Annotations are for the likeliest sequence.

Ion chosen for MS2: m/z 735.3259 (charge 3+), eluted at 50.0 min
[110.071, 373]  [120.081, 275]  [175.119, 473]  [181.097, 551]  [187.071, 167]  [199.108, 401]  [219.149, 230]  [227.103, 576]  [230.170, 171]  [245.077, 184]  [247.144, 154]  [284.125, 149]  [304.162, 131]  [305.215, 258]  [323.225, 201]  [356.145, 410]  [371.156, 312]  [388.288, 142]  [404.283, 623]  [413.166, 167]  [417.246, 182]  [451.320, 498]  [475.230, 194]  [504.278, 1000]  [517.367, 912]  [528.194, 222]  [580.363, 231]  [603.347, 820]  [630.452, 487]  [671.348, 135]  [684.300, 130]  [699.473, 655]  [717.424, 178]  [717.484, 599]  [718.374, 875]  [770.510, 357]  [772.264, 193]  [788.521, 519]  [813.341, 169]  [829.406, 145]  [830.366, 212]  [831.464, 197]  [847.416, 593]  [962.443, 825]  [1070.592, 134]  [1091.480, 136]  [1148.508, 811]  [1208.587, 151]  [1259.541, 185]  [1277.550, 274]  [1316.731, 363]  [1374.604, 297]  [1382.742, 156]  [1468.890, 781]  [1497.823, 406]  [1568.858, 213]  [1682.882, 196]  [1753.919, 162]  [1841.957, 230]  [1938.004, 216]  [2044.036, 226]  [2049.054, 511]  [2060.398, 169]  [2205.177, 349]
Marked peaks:
y1: 175.119
y2: 304.162
y3: 417.246
y4: 504.278
y5: 603.347
y6: 718.374
y7: 847.416
y8: 962.443
y9: 1091.480
y10: 1148.508
y11: 1277.550
y12: 1374.604
b2: 247.144
b4: 475.230
b7: 830.366
y7-H2O: 829.406
y11-H2O: 1259.541
b6-NH3: 684.300
b7-NH3: 813.341
a2: 219.149
int(PEG): 284.125
int(PEE): 356.145
int(EPEG): 413.166
int(PEGED): 528.194
imm. F: 120.081
Best hit: VFNNPEEPEGEDEDVSLER (confidence 0.99)
Modified residues: none | Elemental formula: C92H138N24O39 | Calculated monoisotopic mass: 2202.9553 Da | Mass error: +0.3 ppm | Intensity explained: 41% | Bonds covered: 14 of 18 | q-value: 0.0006 | Residues the ladder does not order: V1-F2, P5-E7

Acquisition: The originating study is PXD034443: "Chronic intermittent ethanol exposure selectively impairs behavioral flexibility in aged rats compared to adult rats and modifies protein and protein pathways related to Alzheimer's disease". Taxon: Rattus norvegicus. Conditions of this sample: material: hippocampus; time: young adult (8 weeks old at start); tmt mix: ethanol gavage and water gavage rats; fraction: 13. Digested with trypsin. Acquisition instrument: Q Exactive HF.